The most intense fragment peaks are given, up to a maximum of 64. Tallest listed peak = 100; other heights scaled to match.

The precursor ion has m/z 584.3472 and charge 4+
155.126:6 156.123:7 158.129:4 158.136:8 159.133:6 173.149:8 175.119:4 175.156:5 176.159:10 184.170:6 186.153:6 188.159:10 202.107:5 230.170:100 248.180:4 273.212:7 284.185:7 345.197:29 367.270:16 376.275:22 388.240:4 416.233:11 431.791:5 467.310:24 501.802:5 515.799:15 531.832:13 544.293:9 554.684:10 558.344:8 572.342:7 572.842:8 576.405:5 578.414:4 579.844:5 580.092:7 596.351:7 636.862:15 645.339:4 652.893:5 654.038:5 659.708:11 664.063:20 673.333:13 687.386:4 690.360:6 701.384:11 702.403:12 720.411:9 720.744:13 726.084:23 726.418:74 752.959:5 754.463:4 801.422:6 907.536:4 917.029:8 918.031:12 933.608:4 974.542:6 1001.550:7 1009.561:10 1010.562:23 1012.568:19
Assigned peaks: 230.17 [cleaved tag], 345.20 [b1], 367.27 [y2++], 376.28 [y1], 388.24 [a2], 416.23 [b2], 431.79 [y3++], 467.31 [y4++], 515.80 [b5++], 531.83 [y5++], 544.29 [b3], 554.68 [y8+++], 558.34 [int AEK(+229.16)], 572.34 [b6++], 572.84 [b6++ iso1], 579.84 [precursor-H2O++++], 580.09 [precursor-NH3++++], 596.35 [y6++], 636.86 [b7++], 645.34 [a4], 652.89 [y7++], 664.06 [y11+++], 673.33 [b4], 687.39 [int Q(+0.98)AEK(+229.16)], 701.38 [b8++], 801.42 [b10++], 933.61 [y4]
Likeliest peptide: (+229.16)-DAQEK(+229.16)LEQ(+0.98)AEK(+229.16)K(+229.16)
Assignment confidence: 99%
Share of listed intensity explained: 51%
Cleavages seen: 11 of 11
Protein match: Tropomyosin beta chain (Tpm2, P58774)
Position in protein: 66-77
Order taken from the database: none

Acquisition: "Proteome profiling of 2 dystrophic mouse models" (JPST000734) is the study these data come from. Sample species: Mus musculus. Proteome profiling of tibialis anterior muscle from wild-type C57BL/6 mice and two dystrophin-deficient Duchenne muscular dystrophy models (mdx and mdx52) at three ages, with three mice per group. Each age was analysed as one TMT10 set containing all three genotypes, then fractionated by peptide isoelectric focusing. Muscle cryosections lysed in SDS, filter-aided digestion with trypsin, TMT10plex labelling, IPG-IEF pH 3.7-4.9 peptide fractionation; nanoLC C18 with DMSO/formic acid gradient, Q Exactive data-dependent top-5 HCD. Recorded for this sample: strain: C57BL/6 background; material: tibialis anterior muscle; health: mixed: healthy and Duchenne muscular dystrophy models; multiplexed genotypes: wild type, mdx, mdx52 (3 mice each); fraction: IEF fraction 58. Digestion: trypsin. Fragmentation: HCD; instrument: Q Exactive.